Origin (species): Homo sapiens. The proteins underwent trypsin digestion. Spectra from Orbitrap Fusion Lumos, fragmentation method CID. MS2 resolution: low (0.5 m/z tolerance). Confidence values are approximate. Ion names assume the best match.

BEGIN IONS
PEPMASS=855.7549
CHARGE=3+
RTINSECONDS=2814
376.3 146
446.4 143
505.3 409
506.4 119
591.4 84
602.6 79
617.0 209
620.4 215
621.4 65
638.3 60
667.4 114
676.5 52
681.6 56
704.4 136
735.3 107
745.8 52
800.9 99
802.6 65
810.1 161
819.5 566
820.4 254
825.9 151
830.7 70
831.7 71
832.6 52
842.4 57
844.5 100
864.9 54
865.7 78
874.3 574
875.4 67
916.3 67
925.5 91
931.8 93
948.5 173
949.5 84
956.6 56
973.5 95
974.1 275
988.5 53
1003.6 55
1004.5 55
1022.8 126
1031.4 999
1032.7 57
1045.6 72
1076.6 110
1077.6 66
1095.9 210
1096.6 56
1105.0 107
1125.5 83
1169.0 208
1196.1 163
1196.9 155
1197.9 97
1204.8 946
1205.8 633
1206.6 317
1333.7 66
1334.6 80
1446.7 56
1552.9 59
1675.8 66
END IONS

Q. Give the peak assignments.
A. 376.3 y1 +K(+229.16); 505.3 y2 +E; 620.4 y3 +D; 735.3 y4 +D; 446.4 y5^2 +R; 617.0 y8^2 +LVE; 681.6 y9^2 +E; 745.8 y10^2 +Q; 874.3 y12^2 +EQ; 931.8 y13^2 +D; 1125.5 y16^2 +C(+57.02)NL; 591.4 b3 +(+229.16)-SC(+57.02)N; 704.4 b4 +L; 819.5 b5 +D; 948.5 b6 +E; 1076.6 b7 +Q; 1333.7 b9 +QE; 667.4 b9^2; 1446.7 b10 +L; 973.5 b14^2; 1031.4 b15^2 +D; 1095.9 b16^2 +E; 1003.6 y6-NH3; 506.4 y2 M+1; 621.4 y3 M+1; 820.4 b5 M+1; 949.5 b6 M+1; 1077.6 b7 M+1

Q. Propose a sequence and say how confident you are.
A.
1. (+229.16)-SC(+57.02)NLDEQQELVERDDEK(+229.16), probability 0.99

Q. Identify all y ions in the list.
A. y1, y2, y3, y4, y5, y8, y9, y10, y12, y13 and y16.

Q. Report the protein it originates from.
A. Receptor-type tyrosine-protein phosphatase C (PTPRC, P08575), residues 609 to 625.